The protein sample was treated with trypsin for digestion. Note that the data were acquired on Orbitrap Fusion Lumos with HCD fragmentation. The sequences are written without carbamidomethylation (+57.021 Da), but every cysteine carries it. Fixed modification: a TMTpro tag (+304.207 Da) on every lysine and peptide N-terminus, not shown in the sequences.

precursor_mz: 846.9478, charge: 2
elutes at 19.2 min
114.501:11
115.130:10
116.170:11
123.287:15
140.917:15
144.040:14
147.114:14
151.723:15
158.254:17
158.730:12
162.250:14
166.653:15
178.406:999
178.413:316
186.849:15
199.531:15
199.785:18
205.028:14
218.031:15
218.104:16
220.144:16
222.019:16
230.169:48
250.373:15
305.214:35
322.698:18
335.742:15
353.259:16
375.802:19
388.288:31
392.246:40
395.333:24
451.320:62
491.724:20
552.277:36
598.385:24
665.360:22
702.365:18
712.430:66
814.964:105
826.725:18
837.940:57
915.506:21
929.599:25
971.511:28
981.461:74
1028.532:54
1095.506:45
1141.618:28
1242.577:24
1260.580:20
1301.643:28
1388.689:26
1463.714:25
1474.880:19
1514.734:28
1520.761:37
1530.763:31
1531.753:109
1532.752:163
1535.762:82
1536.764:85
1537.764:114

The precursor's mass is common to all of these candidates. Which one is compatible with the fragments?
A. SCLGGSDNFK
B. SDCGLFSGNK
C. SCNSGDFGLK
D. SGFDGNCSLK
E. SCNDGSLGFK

A, namely SCLGGSDNFK. A count of matched b and y ions gives 13 for A, 4 for B, 6 for C, 4 for D and 8 for E.

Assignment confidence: almost certain, 99%
Peak identities:
- y_1+, 451.320
- y_2+, 598.385
- y_3+, 712.430
- y_6+, 971.511
- y_7+, 1028.532
- y_8+, 1141.618
- y_9+, 1301.643
- b_1+, 392.246
- b_2+, 552.277
- b_3+, 665.360
- b_7+, 981.461
- b_8+, 1095.506
- b_9+, 1242.577
- precursor-H2O++, 837.940
- intact tag, 305.214